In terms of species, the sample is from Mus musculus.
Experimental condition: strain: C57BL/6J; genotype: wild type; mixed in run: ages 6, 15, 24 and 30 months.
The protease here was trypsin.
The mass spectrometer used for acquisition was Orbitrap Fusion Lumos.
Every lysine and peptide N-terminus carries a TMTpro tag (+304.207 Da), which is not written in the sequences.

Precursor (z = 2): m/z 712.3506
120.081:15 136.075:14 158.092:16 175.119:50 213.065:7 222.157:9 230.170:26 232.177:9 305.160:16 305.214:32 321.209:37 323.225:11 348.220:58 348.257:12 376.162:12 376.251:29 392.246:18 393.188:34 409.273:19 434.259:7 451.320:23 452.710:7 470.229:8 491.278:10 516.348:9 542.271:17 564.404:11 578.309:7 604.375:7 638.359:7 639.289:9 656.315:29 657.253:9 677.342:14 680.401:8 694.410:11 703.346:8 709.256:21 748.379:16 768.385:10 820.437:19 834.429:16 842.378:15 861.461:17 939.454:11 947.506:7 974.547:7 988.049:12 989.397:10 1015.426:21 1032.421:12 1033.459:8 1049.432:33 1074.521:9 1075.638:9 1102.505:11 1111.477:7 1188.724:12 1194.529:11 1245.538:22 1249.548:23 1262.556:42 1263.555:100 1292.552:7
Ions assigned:
* 175.119 = y_1
* 305.214 = cleaved tag
* 656.315 = y_5
* 1015.426 = y_8-NH3
* 392.246 = b_1
* 542.271 = y_4
* 305.160 = y_2-NH3
* 158.092 = y_1-NH3
* 120.081 = immonium F
* 842.378 = y_7
* 136.075 = immonium Y
* 939.454 = b_6
* 1102.505 = b_7
* 768.385 = b_4
* 639.289 = y_5-NH3
* 1074.521 = a_7
* 703.346 = prec-H2O++
Leading candidate: SW(+3.99)GENGYFR (probable, 90%)
PTMs: oxidation to kynurenine on W2
Chemical formula: C58[13C]7H91N15[15N]2O19
Calculated monoisotopic mass: 1422.6853 Da
Precursor error: +1.0 ppm
Intensity explained: 27%
Protein: Tubulointerstitial nephritis antigen-like (Tinag, Q9WUR0)
Protein positions: 440-448
Species: Mus musculus
Measured neutral mass: 1422.687 Da
Order not shown by the fragments: G3-E4